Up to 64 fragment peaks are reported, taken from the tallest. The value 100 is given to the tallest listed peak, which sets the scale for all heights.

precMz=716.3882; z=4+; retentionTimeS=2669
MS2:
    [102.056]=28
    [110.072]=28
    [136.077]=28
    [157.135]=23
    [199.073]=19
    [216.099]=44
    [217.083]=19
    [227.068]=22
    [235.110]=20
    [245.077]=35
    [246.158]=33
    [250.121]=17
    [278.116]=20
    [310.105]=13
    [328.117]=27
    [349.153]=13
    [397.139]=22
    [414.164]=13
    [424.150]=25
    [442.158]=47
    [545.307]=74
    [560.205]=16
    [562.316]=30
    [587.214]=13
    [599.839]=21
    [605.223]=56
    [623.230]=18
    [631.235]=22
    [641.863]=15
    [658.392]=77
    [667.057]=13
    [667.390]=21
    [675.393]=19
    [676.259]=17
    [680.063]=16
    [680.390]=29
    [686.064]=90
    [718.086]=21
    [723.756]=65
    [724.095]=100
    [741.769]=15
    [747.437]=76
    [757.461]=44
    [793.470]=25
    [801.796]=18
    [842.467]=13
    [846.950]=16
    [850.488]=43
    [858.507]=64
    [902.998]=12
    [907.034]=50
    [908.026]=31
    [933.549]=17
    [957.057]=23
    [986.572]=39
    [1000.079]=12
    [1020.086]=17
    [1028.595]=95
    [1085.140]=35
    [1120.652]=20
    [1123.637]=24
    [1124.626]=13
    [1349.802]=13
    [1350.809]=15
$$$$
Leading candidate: EDTNYALGSVLNHVLLHQTVIGLEAR (99%)
Molecular formula: C126H204N36O40; Precursor error: +7.0 ppm; Share of listed intensity explained: 79%; Bonds covered: 17 of 25; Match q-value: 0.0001; Source protein: Tryptophan synthase beta chain (trpB, A0A1M6HEH4); Precursor neutral mass: 2861.524 Da; Residues the ladder does not order: E1-D2, T3-N4, S9-V10, H13-V14, G22-E24, A25-R26
Peak annotations: 102.056 = a(1) | 110.072 = imm(H) | 136.077 = imm(Y) | 216.099 = internal-TN | 217.083 = a(2) | 227.068 = b(2)-H2O | 235.110 = internal-YA | 245.077 = b(2) | 246.158 = y(2) | 250.121 = internal-NY-CO | 278.116 = internal-NY | 328.117 = b(3)-H2O | 349.153 = internal-NYA | 442.158 = b(4)-H2O | 545.307 = y(5) | 562.316 = y(10)^2+ | 605.223 = b(5)-H2O | 623.230 = b(5) | 658.392 = y(6) | 667.057 = y(18)^3+ | 667.390 = y(18)^3+ M+1 | 675.393 = y(12)^2+ | 676.259 = b(6)-H2O | 686.064 = y(19)^3+ | 723.756 = y(20)^3+ | 724.095 = y(20)^3+ M+1 | 747.437 = y(21)^3+ | 757.461 = y(7) | 793.470 = y(14)^2+ | 801.796 = y(22)^3+ | 850.488 = y(15)^2+ | 858.507 = y(8) | 907.034 = y(16)^2+ | 986.572 = y(9) | 1000.079 = y(18)^2+ | 1020.086 = y(19)-NH3^2+ | 1028.595 = y(19)^2+ | 1085.140 = y(20)^2+ | 1120.652 = y(21)^2+ | 1123.637 = y(10) | 1349.802 = y(12) | 1350.809 = y(12) M+1

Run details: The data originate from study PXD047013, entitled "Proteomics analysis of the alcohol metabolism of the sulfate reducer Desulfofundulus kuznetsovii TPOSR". Species of origin: Desulfofundulus sp. TPOSR. Conditions of this sample: strain: TPOSR (DSM 110707); genome: GCF_011393055.1; material: cells; treatment: lactate (20 mM) as electron donor; time: mid-exponential phase. Peptides were produced with trypsin as the protease. Setup: Orbitrap Exploris 480, HCD.